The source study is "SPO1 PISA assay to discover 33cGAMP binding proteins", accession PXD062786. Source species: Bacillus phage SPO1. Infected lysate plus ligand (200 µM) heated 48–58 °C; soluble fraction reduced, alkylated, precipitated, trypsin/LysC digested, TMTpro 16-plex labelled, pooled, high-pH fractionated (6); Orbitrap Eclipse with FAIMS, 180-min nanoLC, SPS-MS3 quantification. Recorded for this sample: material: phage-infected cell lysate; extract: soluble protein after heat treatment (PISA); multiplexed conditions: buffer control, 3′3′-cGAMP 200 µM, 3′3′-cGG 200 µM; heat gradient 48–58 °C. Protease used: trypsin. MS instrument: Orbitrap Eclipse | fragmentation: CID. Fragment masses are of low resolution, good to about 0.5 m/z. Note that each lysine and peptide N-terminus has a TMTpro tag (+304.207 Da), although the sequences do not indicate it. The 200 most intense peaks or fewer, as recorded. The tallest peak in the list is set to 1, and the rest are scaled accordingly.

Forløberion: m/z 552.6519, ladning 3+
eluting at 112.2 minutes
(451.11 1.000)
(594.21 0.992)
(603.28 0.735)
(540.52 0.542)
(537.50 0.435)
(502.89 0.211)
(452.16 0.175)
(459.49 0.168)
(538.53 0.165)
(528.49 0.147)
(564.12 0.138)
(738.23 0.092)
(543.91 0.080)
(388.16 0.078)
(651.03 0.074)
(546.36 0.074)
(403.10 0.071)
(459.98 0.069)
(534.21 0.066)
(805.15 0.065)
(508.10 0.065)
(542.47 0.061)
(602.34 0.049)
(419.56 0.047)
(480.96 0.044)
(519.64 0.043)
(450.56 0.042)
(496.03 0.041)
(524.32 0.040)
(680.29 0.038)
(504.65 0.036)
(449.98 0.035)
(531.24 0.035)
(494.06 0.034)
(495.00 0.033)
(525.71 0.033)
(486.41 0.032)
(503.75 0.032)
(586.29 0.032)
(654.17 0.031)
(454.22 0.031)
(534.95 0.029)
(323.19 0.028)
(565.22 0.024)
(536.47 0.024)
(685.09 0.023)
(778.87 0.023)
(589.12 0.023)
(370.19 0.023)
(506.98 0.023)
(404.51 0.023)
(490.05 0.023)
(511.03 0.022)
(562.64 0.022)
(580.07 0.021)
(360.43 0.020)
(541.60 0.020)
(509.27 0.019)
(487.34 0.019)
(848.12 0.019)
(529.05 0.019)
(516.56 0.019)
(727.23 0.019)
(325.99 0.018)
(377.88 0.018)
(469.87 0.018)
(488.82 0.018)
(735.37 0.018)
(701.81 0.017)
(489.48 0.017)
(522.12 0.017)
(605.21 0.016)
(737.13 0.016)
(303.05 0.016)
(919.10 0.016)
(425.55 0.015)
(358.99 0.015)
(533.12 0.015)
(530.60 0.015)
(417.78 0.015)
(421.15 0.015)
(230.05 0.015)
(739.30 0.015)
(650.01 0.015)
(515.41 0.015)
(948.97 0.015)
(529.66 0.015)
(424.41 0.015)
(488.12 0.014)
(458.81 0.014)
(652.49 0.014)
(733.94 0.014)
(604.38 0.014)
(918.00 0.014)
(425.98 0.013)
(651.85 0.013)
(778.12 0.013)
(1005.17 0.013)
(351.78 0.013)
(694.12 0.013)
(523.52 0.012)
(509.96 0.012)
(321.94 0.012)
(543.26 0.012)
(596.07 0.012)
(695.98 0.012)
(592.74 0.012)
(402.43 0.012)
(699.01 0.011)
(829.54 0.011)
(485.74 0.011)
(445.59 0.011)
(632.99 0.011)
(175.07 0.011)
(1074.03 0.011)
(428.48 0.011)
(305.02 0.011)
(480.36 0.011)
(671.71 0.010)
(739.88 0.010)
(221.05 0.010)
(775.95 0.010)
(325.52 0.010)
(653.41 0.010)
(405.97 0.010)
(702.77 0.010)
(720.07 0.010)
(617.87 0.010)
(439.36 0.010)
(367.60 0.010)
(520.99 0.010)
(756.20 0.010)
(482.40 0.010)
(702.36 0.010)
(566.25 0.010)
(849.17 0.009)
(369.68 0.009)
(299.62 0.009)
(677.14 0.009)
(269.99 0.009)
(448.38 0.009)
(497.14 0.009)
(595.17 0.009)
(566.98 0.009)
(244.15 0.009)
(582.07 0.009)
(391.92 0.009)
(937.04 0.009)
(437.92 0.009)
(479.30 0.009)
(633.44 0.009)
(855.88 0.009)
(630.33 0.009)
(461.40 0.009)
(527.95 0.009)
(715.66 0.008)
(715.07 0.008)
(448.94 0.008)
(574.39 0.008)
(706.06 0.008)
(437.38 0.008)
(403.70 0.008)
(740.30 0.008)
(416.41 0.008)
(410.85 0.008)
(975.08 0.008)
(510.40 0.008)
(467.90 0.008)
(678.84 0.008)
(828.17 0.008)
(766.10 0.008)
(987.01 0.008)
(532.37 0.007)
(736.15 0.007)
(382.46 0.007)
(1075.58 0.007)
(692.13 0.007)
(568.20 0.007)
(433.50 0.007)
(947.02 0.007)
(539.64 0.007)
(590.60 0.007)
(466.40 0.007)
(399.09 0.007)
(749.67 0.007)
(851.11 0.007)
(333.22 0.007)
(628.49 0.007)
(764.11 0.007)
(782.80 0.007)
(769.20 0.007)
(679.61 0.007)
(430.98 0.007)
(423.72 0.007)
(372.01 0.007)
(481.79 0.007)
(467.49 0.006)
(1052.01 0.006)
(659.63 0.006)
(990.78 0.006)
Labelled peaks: 451.11 = y1, 564.12 = y2, 738.23 = y4, 805.15 = b5, 403.10 = b5++, 459.49 = b6++, 502.89 = b7++, 603.28 = b9++, 450.56 = b6-H2O++, 494.06 = b7-H2O++, 537.50 = b8-H2O++, 594.21 = b9-H2O++, 452.16 = y1 13C, 565.22 = y2 13C, 739.30 = y4 13C
Peptide candidates:
1. DAENALSSLK | highly likely, 95%
Mods: only the fixed ones; Molecular formula: C59[13C]14H124N14[15N]4O24; Calculated mass: 1654.9387 Da; Explained intensity: 52%; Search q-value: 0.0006; Measured neutral mass: 1654.934 Da